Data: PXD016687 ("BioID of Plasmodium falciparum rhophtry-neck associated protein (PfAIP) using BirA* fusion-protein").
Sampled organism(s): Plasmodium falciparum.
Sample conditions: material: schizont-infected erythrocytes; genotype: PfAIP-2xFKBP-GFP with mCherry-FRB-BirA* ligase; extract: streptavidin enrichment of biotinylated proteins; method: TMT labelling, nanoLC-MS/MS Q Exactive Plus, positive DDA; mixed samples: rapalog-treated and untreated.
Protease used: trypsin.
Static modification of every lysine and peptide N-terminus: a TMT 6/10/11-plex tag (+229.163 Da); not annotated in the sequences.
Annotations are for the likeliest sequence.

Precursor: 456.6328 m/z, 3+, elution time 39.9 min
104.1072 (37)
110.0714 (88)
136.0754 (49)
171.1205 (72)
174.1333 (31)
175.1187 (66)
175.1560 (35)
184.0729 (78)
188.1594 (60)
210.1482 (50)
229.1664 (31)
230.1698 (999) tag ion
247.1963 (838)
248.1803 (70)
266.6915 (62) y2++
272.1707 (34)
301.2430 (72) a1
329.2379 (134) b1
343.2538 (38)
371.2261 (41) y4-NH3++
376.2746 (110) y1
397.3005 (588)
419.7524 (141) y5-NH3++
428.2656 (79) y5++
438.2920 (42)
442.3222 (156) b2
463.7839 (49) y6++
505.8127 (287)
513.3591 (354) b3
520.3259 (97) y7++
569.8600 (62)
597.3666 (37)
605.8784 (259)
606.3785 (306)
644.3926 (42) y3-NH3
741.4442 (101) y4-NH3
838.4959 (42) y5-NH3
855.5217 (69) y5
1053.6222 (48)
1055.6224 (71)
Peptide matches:
- VIAPPERK (very strong, 99%)
Precursor mass error: +4.6 ppm
Observed mass: 1366.877 Da
Residues the ladder does not order: P4-E6